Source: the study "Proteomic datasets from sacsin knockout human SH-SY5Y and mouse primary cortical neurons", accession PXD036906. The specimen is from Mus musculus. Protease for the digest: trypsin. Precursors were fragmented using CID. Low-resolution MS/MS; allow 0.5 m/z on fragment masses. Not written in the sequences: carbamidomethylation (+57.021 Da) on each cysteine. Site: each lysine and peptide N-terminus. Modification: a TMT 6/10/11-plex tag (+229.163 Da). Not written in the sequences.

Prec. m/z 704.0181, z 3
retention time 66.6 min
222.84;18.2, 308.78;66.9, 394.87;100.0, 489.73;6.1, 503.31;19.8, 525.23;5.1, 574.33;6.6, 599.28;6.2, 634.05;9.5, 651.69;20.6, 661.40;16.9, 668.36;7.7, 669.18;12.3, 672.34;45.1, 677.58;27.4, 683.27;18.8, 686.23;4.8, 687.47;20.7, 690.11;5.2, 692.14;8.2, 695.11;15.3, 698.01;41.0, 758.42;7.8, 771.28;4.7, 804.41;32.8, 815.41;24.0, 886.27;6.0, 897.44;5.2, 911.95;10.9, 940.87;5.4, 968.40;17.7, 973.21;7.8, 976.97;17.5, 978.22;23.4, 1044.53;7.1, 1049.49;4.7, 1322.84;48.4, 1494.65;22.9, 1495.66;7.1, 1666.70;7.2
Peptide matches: {"SADALAGYAASDGDGDRLR": 0.99}
PTMs: only the fixed ones
Molecular formula: C84[13C]4H141N26[15N]O33
Intensity explained: 60%
Protein match: Brain-enriched guanylate kinase-associated protein (Begain, Q68EF6)
Location: 514-532
Measured neutral mass: 2109.032 Da
Stretches of unproven order: A2-D3, A10-D12, G13-D14, G15-D16
Ion assignments: y7 2+ (394.87), y5 2+ (308.78), precursor-H2O 3+ (698.01), y16 2+ (804.41), b7 (815.41), b14 (1494.65), b5 (687.47), b3 (503.31), y3 2+ (222.84), b18 2+ (968.40), b17 2+ (911.95), b6 (758.42), b16 (1666.70), y10-NH3 (1044.53), b14 isotope (1495.66), b4 (574.33), y5-NH3 (599.28), b8 2+ (489.73), y18 2+ (897.44), b9 2+ (525.23), b9 (1049.49), y7-NH3 (771.28)